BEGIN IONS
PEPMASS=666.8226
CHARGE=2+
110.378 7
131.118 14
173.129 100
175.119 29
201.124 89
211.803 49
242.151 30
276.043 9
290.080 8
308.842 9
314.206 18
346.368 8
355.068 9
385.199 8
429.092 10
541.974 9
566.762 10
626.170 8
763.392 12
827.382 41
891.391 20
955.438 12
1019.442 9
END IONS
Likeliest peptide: SLLQGM[Oxidation]EM[Oxidation]VHR - 90%
Modified residues: oxidation on M6 and oxidation on M8; Calculated mass: 1331.6326 Da; Matched intensity: 69%; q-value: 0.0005; Protein match: Protein GrpE (grpE, P15874); Organism: Bacillus subtilis
What each peak is: 173.13 = a2, 201.12 = b2, 827.38 = y7-CH4SO, 242.15 = LQ internal, 175.12 = y1, 891.39 = y7, 314.21 = b3, 955.44 = y8-CH4SO, 566.76 = y9²⁺, 1019.44 = y8

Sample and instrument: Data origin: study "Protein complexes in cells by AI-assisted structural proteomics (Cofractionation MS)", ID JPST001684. The material is from Bacillus subtilis subsp. subtilis str. 168. Experimental condition: strain: 168. The peptides result from digestion with trypsin. The mass spectrometer used for acquisition was Q Exactive.